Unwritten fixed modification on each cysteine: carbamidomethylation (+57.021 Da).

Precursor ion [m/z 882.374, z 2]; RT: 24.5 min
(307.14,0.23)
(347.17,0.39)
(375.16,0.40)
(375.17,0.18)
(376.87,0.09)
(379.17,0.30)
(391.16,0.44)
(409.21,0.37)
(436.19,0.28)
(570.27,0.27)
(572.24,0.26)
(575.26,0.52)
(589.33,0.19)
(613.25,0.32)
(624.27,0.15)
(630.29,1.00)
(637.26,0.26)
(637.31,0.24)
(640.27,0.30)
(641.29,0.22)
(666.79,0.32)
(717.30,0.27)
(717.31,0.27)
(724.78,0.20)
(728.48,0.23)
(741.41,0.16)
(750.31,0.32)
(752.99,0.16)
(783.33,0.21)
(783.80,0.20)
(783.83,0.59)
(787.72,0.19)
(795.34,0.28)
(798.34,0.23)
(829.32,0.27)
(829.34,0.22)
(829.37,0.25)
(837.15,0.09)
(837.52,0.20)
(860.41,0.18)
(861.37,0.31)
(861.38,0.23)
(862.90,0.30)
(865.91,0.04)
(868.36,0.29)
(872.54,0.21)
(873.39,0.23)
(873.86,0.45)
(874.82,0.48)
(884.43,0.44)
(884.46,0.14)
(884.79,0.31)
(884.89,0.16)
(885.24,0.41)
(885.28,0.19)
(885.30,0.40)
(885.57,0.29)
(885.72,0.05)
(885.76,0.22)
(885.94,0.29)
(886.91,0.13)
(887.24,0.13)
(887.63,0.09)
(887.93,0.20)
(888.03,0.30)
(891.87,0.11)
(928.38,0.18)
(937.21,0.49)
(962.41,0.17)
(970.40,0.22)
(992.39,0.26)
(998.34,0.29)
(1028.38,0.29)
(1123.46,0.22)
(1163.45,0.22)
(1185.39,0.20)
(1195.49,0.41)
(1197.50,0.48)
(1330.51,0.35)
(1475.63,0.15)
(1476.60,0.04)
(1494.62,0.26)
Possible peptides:
#1 TPAYHAENYSPEDNR	0.99
PTMs: none | Monoisotopic mass: 1762.7547 Da | Intensity explained: 18% | Bonds covered: 8 of 14 | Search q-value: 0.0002 | Measured neutral mass: 1762.733 Da | Termini: one end was not made by the enzyme | Order taken from the database: T1-P2, Y4-H5, E7-Y9, P11-D13
Annotated peaks:
630.29 y_5+
717.31 y_6+
1123.46 y_9+
1494.62 y_12+
783.33 y_13++
570.27 b_5+
641.29 b_6+
1475.63 b_13+
795.34 b_14++
613.25 y_5-NH3+
1476.60 y_12-H2O+
873.39 p-H2O++
873.86 p-NH3++

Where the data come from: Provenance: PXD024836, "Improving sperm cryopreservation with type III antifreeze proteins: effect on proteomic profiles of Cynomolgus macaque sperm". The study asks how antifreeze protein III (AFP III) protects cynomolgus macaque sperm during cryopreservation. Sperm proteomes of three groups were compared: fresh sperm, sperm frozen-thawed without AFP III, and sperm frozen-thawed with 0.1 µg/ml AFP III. Cleavage enzyme: trypsin. The peptides were measured on timsTOF Pro.